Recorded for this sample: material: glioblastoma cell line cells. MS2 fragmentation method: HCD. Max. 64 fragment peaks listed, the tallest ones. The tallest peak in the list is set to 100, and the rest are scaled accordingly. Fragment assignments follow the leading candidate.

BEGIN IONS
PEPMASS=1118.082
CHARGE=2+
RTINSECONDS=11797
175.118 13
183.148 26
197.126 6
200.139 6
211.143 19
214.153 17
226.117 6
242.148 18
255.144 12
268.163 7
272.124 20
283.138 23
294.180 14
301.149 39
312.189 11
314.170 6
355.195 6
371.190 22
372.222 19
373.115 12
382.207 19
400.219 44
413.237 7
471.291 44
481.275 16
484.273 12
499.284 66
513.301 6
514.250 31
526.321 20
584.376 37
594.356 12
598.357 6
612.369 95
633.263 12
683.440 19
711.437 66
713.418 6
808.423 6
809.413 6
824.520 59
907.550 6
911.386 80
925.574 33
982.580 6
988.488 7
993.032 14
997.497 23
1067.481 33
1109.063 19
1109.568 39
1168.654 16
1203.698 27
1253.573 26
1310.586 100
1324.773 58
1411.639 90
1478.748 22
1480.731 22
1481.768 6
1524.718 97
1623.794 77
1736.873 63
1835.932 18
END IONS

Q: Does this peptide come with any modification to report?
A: Nope.

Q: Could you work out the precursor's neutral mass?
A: (m/z − 1.00728) × 2 = 2234.149 Da.

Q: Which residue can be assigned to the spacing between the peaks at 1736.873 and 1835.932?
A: The residue matching the gap of 99.059 is valine (V), residue mass 99.068.

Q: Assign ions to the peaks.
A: 272.124 [int GDV], 283.138 [b3-H2O], 301.149 [b3], 314.170 [int DVV], 371.190 [int GDVV], 372.222 [a4], 382.207 [b4-H2O], 400.219 [b4], 471.291 [a5], 481.275 [b5-H2O], 499.284 [b5], 584.376 [a6], 594.356 [b6-H2O], 612.369 [b6], 683.440 [a7], 711.437 [b7], 824.520 [b8], 907.550 [b9-H2O], 911.386 [y9], 925.574 [b9], 982.580 [b10], 993.032 [b19(2+)], 1067.481 [y10], 1109.063 [parent-H2O(2+)], 1109.568 [parent-NH3(2+)], 1168.654 [b11], 1253.573 [y11], 1310.586 [y12], 1324.773 [b12], 1411.639 [y13], 1524.718 [y14], 1623.794 [y15], 1736.873 [y16], 1835.932 [y17]

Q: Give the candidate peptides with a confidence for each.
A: KGDVVIVLTGWRPGSGFTNTM
Confidence: 99%

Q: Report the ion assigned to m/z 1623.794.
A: The peak at m/z 1623.794 is y15: the last 15 residues (VLTGWRPGSGFTNTM), charge 1+.

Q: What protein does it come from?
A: Pyruvate kinase PKM (PKM, P14618), residues 505 to 525.

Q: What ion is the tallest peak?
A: It is y12 at m/z 1310.586: the last 12 residues (GWRPGSGFTNTM), charge 1+.

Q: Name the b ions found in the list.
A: b3, b4, b5, b6, b7, b8, b9, b10, b11, b12 and b19.